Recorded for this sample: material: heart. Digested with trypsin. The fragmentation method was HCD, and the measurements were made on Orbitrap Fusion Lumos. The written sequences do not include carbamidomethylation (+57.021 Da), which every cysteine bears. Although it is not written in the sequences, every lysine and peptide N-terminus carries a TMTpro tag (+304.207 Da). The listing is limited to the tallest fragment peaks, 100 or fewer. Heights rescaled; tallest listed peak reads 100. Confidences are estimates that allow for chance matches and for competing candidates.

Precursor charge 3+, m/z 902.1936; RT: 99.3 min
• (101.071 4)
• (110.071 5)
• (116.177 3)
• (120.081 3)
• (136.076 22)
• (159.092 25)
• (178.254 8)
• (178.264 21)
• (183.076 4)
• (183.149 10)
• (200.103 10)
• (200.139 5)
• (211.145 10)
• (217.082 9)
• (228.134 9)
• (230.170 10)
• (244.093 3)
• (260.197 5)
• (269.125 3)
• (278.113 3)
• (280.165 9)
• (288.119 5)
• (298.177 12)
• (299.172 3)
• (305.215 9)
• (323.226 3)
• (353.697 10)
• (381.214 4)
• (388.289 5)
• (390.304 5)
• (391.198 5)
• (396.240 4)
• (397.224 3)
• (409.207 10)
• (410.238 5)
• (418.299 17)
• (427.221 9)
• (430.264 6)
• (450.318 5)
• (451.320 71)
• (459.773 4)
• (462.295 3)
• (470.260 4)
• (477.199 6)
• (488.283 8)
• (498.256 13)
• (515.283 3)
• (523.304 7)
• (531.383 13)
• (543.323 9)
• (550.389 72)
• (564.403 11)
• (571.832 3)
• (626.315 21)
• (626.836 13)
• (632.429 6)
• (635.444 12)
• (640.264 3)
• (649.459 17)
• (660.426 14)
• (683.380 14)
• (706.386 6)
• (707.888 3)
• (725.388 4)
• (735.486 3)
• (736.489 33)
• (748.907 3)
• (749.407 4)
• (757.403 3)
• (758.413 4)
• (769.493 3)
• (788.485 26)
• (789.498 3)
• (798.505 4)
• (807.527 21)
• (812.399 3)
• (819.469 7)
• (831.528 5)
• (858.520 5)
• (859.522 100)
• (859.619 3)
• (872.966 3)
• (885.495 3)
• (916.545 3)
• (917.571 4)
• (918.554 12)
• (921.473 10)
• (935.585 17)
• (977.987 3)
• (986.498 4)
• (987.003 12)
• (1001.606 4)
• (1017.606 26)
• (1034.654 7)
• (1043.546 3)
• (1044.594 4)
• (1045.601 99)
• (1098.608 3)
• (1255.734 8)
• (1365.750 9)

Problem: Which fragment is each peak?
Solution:
451.320: y1
550.389: y2
649.459: y3
736.489: y4
807.527: y5
935.585: y6
1034.654: y7
418.299: b1
531.383: b2
660.426: b3
788.485: b4
859.522: b5
1045.601: b6
1255.734: b8
917.571: y6-H2O
918.554: y6-NH3
390.304: a1
632.429: a3
831.528: a5
1017.606: a6
183.149: internal PL-CO
200.103: internal QA
200.139: internal QV-CO
211.145: internal PL
217.082: internal SE
228.134: internal QV
280.165: internal PLS-H2O
288.119: internal SEA
298.177: internal PLS
299.172: internal AQV
397.224: internal WPL
427.221: internal PLSE
498.256: internal PLSEA
626.315: internal PLSEAQ
101.071: Q immonium
159.092: W immonium
305.215: tag ion

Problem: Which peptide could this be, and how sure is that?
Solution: {"LLEQAWPLSEAQVQASVVK": 0.99}